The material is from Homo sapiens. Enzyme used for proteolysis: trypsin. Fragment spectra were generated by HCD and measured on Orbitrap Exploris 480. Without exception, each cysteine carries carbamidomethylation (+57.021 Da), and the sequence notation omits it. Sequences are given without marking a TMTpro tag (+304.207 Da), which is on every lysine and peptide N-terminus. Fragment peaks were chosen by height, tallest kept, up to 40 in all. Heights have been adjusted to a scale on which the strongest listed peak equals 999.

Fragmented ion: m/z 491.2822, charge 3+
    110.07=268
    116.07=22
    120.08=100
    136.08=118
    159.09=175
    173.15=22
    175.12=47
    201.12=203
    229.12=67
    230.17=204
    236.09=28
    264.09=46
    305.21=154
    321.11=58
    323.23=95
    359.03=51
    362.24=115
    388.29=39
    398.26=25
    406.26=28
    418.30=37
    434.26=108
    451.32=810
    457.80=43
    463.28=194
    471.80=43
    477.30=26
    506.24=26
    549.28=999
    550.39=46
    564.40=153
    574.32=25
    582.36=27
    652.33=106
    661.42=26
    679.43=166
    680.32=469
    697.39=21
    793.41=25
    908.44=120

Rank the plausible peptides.
  EDMIDIK, probability 99%

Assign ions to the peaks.
m/z 451.32: y1 +K
m/z 564.40: y2 +I
m/z 679.43: y3 +D
m/z 434.26: b1 +E
m/z 549.28: b2 +D
m/z 680.32: b3 +M
m/z 793.41: b4 +I
m/z 908.44: b5 +D
m/z 661.42: y3-H2O
m/z 406.26: a1
m/z 652.33: a3
m/z 201.12: ID-CO internal
m/z 229.12: ID internal
m/z 305.21: cleaved tag

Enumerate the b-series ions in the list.
b1, b2, b3, b4 and b5.